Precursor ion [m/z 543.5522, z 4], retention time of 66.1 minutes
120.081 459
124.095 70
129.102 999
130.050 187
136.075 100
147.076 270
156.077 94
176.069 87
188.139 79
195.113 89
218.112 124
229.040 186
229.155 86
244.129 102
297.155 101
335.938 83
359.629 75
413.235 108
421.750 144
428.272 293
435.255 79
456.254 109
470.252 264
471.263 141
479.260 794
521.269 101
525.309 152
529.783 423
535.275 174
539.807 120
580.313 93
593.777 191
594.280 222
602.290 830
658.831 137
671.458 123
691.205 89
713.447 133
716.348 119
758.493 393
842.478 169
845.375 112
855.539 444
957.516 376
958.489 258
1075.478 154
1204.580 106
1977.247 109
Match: KEQRLNFGDDIPSALRIAK
Conf.: 90%
Molecular formula: C95H159N29O29
Calculated mass: 2170.1859 Da
Error: -2.8 ppm
Matched intensity: 46%
Backbone bonds with an ion: 5 of 18
Organism: Homo sapiens
Precursor neutral mass: 2170.180 Da
Residues whose order the peaks leave open: K1-E2, Q3-D10, A14-K19
Fragment matches: y6 at 671.46, y7 at 758.49, y8 at 855.54, y8^2+ at 428.27, y17^2+ at 957.52, b10^2+ at 602.29, b11^2+ at 658.83, y1-H2O at 129.10, b10-NH3^2+ at 593.78, internal PSALR at 525.31, F immonium at 120.08, b10-NH3^2+ isotope at 594.28

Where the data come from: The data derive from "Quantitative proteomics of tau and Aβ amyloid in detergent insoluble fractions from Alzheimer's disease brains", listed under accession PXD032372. Organism: Homo sapiens. Experimental condition: material: frontal cortex; clinical group: Alzheimer's disease. The proteins were cleaved with Lys-N. Instrument and fragmentation method: Orbitrap Eclipse, HCD.